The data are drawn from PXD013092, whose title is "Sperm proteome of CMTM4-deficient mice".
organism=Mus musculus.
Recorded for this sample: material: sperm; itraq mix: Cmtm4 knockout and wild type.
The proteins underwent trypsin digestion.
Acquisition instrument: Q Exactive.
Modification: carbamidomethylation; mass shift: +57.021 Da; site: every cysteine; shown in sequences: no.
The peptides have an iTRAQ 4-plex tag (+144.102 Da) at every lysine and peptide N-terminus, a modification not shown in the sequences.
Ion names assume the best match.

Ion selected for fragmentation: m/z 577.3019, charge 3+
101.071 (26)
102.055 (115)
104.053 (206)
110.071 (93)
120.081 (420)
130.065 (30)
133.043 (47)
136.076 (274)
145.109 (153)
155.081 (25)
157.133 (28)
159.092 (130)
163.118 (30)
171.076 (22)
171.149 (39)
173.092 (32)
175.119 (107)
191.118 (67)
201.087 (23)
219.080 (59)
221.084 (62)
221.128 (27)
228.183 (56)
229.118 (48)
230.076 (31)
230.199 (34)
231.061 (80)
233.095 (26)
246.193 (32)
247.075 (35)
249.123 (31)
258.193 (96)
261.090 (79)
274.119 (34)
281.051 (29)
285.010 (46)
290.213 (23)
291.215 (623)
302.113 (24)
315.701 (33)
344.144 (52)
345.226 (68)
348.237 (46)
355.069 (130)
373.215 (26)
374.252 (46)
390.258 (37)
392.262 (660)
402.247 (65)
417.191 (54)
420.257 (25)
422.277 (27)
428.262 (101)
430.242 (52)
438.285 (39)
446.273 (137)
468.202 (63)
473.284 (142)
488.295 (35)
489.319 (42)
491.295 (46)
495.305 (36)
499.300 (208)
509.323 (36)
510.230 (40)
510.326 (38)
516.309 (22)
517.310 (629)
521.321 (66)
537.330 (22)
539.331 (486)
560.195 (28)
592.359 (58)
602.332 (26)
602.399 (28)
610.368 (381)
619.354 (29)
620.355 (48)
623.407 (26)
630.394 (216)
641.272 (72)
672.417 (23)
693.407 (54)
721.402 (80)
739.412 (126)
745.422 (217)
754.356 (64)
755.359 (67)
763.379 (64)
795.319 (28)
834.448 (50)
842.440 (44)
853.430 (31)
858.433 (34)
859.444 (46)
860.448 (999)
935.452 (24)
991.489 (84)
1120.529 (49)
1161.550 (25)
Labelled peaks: 102.055 [immonium E], 104.053 [immonium M], 120.081 [immonium F], 145.109 [tag ion], 155.081 [int. TA-H2O], 173.092 [int. TA], 201.087 [int. EA], 219.080 [int. DM-CO], 221.128 [int. FT-CO], 229.118 [int. ID], 230.199 [a(1)], 231.061 [int. DD], 233.095 [int. ME-CO], 247.075 [int. DM], 249.123 [int. FT], 258.193 [b(1)], 261.090 [int. ME], 291.215 [y(1)], 344.144 [int. IDD], 345.226 [b(2)], 374.252 [y(2)-H2O], 392.262 [y(2)], 428.262 [b(3)-H2O], 446.273 [b(3)], 489.319 [a(4)], 499.300 [b(4)-H2O], 517.310 [b(4)], 521.321 [y(3)-H2O], 539.331 [y(3)], 592.359 [y(4)-H2O], 602.399 [a(5)], 610.368 [y(4)], 630.394 [b(5)], 721.402 [y(5)-H2O], 739.412 [y(5)], 745.422 [b(6)], 842.440 [b(7)-H2O], 853.430 [y(6)-NH3], 860.448 [b(7)], 991.489 [b(8)], 1120.529 [b(9)]
Ranking:
- ISTAIDDMEAFTK (0.99)
Modifications: only the fixed ones
Calculated mass: 1728.8848 Da
Precursor mass error: -0.5 ppm
Share of listed intensity explained: 70%
Taxon: Mus musculus
Neutral mass: 1728.884 Da